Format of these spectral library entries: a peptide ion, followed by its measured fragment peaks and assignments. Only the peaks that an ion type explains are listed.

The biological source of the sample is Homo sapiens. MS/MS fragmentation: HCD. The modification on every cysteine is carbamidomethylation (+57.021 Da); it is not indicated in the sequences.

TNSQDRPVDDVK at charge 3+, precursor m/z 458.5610
129.103	35	y1-H2O
130.087	22	y1-NH3
147.113	49	y1
188.103	4	a2
198.088	5	b2-H2O
199.073	9	b2-NH3
216.099	28	b2
228.171	11	y2-H2O
246.182	100	y2
285.120	4	b3-H2O
303.132	7	b3
361.208	10	y3
414.736	7	y7^2+
427.184	9	int. PVDD
452.889	4	precursor-NH3^3+
472.247	15	y8^2+
476.235	4	y4
527.764	6	y9-NH3^2+
536.277	6	y9^2+
555.748	8	b10-H2O^2+
556.240	5	b10-NH3^2+
570.788	4	y10-H2O^2+
579.793	67	y10^2+
627.809	5	y11-H2O^2+
628.302	27	y11-NH3^2+
636.816	21	y11^2+
672.354	7	y6
P(correct): 0.99

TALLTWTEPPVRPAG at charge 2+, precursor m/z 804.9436
145.097	9	a2
155.081	4	b2-H2O
159.091	4	Imm-W
173.092	26	b2
185.128	4	int. AL
197.129	3	int. PV
199.181	3	int. LL-CO
215.139	4	int. LT
227.175	4	int. LL
244.130	3	y3
268.165	3	b3-H2O
286.177	34	b3
399.260	4	b4
400.230	4	y4
453.242	3	y9-H2O^2+
482.299	4	b5-H2O
500.307	4	b5
596.350	4	y6
668.375	3	b6-H2O
693.404	100	y7
822.451	16	y8
923.494	47	y9
1109.574	36	y10
1210.622	45	y11
1323.695	9	y12
P(correct): 0.99

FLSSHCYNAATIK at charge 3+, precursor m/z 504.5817
110.072	23	Imm-H
120.081	100	Imm-F
129.102	21	y1-H2O
130.086	12	y1-NH3
136.076	3	Imm-Y
147.112	19	y1
233.165	31	a2
260.197	5	y2
261.159	6	b2
312.128	4	int. SSH
425.213	3	int. LSSH
539.262	14	y9^2+
582.776	4	y10^2+
617.367	4	y6
626.291	23	y11^2+
682.829	5	y12^2+
780.428	5	y7
940.453	10	y8
P(correct): 0.99